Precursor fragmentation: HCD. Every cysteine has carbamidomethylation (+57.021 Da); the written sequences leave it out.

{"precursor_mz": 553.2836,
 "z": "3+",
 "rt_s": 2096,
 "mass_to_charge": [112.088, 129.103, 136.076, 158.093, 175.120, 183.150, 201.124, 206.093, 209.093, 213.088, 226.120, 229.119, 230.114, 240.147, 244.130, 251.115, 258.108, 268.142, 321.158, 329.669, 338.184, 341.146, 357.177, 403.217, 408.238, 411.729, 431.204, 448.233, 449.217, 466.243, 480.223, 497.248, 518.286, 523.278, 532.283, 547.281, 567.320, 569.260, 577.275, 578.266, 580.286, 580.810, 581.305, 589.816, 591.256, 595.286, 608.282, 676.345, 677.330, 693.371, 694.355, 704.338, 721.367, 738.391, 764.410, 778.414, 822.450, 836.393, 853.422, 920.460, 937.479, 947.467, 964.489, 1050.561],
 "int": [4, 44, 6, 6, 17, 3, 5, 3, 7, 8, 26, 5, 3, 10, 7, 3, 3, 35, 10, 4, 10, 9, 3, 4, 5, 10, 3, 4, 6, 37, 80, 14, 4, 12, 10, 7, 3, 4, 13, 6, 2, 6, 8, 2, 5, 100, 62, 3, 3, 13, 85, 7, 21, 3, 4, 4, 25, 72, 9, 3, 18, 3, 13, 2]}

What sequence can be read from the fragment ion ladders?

The precursor is at m/z 553.2836, its charge is 3+, and its neutral mass is 1656.829 Da.

Take water plus a proton (19.018) as the start and read the y series from the C-terminus:
y1 175.120: +156.102 = R
y2 338.184: +163.064 = Y
y3 466.243: +128.059 = Q
y4 595.286: +129.043 = E
y5 694.355: +99.069 = V
y6 822.450: +128.095 = K
y7 937.479: +115.029 = D
y8 1050.561: +113.082 = L/I
Remaining mass between the last y ion and MH+: 607.28 = residues not identified by this step

b-ion ladder, read starting at the N-terminus, from a single proton (1.007):
b ion 268.142: +267.135 = residues not identified by this step
b ion 480.223: +212.081 = a gap that could be D + P
b ion 608.282: +128.059 = Q
b ion 721.367: +113.085 = L/I
b ion 836.393: +115.026 = D
b ion 964.489: +128.096 = K

Putting the steps together: (267.135 Da)(212.081 Da)QLDKVEQYR. This is not a full sequence. Any L could be I.

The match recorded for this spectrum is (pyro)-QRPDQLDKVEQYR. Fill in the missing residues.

(pyro)-QR accounts for the 267.135 gap (calc. 267.133).
PD accounts for the 212.081 gap (calc. 212.080).
Peptide mass: 1656.822 Da (calculated).

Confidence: 99%
Peaks accounted for:
m/z 595.286: y4
m/z 694.355: y5
m/z 480.223: b4
m/z 836.393: b7
m/z 608.282: b5
m/z 466.243: y3
m/z 268.142: b2
m/z 822.450: y6
m/z 721.367: b6
m/z 937.479: y7
m/z 175.120: y1
m/z 497.248: int(RPDQ)
m/z 693.371: a6
m/z 577.275: y4-H2O
m/z 964.489: b8
m/z 523.278: b9-H2O++
m/z 532.283: b9++
m/z 411.729: y6++
m/z 338.184: y2
m/z 321.158: y2-NH3
m/z 240.147: a2
m/z 341.146: int(PDQ)
m/z 581.305: y9-NH3++
m/z 213.088: int(PD)
m/z 244.130: int(DK)
m/z 704.338: b6-NH3
m/z 547.281: precursor-H2O+++
m/z 580.810: y9-H2O++
m/z 158.093: y1-NH3
m/z 136.076: Y immonium
m/z 449.217: y3-NH3
m/z 201.124: int(LD-CO)
m/z 229.119: int(LD)
m/z 591.256: b5-NH3
m/z 448.233: y3-H2O
m/z 403.217: y6-NH3++
m/z 569.260: int(PDQLD)
m/z 112.088: R-NH3 immonium
m/z 920.460: y7-NH3
m/z 357.177: int(DQL)
m/z 251.115: b2-NH3
m/z 258.108: int(EQ)
m/z 230.114: int(EQ-CO)
m/z 677.330: y5-NH3
m/z 947.467: b8-NH3
m/z 676.345: y5-H2O
m/z 1050.561: y8
m/z 589.816: y9++
m/z 580.286: a5